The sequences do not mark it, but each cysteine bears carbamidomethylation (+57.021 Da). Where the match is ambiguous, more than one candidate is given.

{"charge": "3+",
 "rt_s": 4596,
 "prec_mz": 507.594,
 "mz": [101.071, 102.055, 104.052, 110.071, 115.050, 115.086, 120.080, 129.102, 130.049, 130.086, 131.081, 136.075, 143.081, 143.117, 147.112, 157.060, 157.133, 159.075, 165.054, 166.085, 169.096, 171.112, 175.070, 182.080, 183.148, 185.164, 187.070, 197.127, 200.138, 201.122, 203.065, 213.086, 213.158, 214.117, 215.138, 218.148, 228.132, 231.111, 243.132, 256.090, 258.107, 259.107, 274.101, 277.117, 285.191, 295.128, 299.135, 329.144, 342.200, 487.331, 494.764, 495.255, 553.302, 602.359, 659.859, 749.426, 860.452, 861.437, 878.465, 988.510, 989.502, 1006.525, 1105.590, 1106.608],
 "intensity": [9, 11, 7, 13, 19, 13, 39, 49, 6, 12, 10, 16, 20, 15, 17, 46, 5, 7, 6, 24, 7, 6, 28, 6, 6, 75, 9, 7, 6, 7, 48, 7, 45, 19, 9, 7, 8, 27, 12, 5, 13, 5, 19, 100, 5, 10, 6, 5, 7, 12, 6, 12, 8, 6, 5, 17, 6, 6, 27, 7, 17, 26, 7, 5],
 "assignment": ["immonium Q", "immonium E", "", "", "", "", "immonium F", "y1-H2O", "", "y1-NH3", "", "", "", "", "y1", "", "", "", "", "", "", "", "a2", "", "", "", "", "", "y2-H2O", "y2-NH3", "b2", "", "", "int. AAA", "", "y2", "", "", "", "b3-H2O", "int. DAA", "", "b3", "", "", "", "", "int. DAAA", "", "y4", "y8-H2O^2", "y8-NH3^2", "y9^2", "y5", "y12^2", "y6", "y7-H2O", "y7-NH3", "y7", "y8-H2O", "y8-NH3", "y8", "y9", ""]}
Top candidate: SDAAAVQEFDRLAK 99%
Modifications: none | Molecular formula: C65H105N19O23 | Monoisotopic mass: 1519.7631 Da | Explained intensity: 45% | Backbone bonds with an ion: 10 of 13 | Specificity: one end was not made by the enzyme | Order taken from the database: S1-D2, R11-L12

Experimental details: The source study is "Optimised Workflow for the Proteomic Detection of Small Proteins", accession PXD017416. Sample organism: Bacillus subtilis subsp. subtilis str. 168. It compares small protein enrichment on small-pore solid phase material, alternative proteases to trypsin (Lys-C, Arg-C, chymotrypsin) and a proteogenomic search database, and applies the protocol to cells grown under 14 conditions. Sample conditions: strain: 168 trp+; material: cells (intracellular proteins); extract: Lys-C digest; method: Q Exactive, HCD. Proteolysis was carried out with trypsin. Which fragmentation method? HCD.